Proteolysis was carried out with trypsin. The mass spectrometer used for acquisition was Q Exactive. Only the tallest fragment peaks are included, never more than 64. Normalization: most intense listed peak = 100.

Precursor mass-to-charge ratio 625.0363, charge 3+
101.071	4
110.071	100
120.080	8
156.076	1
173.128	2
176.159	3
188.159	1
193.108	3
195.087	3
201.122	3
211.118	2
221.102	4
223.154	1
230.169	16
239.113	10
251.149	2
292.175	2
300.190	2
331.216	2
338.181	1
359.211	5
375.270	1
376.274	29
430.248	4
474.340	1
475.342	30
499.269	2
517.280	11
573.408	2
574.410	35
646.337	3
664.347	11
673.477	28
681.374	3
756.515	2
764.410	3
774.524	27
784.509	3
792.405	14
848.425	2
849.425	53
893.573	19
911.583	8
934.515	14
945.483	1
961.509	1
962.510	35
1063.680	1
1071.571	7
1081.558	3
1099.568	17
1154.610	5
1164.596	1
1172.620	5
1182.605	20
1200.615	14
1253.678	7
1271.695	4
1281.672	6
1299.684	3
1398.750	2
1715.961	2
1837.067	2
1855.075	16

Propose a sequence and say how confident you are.
1. (+229.16)-EASFQGLHTVVVK(+229.16) [very high, 99%]

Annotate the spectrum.
- imm. H, 110.07
- b6, 849.43
- b7, 962.51
- y3, 574.41
- y2, 475.34
- y1, 376.27
- y4, 673.48
- y5, 774.52
- b9-H2O, 1182.61
- y6-H2O, 893.57
- b8, 1099.57
- tag ion, 230.17
- b9, 1200.62
- b5, 792.41
- a7, 934.52
- b3, 517.28
- b4, 664.35
- int. HT, 239.11
- imm. F, 120.08
- y6, 911.58
- a8, 1071.57
- b10-H2O, 1281.67
- b1, 359.21
- a9, 1172.62
- int. HT-H2O, 221.10
- imm. Q, 101.07
- b2, 430.25
- a10, 1271.70
- b4-H2O, 646.34
- b8-H2O, 1081.56
- b10, 1299.68
- int. TV, 201.12
- a5, 764.41
- int. TV-CO, 173.13
- y5-H2O, 756.52
- int. LH, 251.15
- b3-H2O, 499.27
- int. HT-CO, 211.12
- b11, 1398.75
- int. TVV, 300.19
- a1, 331.22
- y8-H2O, 1063.68
- int. LH-CO, 223.15
- int. HTV, 338.18
- b7-NH3, 945.48

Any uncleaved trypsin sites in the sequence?
None present.

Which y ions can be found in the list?
y1, y2, y3, y4, y5 and y6.